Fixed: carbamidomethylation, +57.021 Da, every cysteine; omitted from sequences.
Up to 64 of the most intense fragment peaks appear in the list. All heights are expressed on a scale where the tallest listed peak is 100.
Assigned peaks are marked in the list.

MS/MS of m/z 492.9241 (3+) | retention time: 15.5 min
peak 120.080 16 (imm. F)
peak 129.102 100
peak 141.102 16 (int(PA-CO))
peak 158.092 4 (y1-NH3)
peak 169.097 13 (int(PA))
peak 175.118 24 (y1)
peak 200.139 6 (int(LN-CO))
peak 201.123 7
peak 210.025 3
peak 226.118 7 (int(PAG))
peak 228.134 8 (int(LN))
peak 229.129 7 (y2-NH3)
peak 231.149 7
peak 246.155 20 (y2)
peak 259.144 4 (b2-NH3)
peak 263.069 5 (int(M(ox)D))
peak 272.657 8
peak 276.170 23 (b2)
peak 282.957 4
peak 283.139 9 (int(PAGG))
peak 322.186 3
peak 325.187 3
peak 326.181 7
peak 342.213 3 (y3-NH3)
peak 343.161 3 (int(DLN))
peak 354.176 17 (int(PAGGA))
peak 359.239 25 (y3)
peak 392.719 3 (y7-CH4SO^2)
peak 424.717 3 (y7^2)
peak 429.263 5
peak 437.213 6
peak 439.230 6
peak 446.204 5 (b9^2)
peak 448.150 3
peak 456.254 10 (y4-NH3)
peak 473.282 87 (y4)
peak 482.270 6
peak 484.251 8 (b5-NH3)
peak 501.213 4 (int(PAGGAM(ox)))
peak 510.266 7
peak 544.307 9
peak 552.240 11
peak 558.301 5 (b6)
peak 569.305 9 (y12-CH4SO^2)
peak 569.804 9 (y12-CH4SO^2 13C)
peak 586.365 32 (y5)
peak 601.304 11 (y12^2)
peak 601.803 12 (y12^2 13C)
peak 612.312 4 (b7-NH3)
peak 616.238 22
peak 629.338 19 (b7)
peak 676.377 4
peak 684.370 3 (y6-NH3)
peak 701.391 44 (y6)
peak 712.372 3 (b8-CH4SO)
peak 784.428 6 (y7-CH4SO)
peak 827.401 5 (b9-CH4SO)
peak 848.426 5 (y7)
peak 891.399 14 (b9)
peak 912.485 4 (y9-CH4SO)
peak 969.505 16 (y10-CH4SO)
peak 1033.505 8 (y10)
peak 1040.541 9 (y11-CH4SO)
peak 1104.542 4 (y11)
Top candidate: FKPAGGAM(ox)DLNLAR
Reliability: strong, 95%
Molecular formula: C64H105N19O19S | Error: -3.4 ppm | Matched intensity: 71% | Bond coverage: 11 of 13 | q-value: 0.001 | Order taken from the database: F1-K2

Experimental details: Species: Methanococcus maripaludis. Recorded for this sample: material: Strep-Tactin affinity-purified protein complexes. Digestion of the proteins employed trypsin. Run on Orbitrap Fusion Lumos.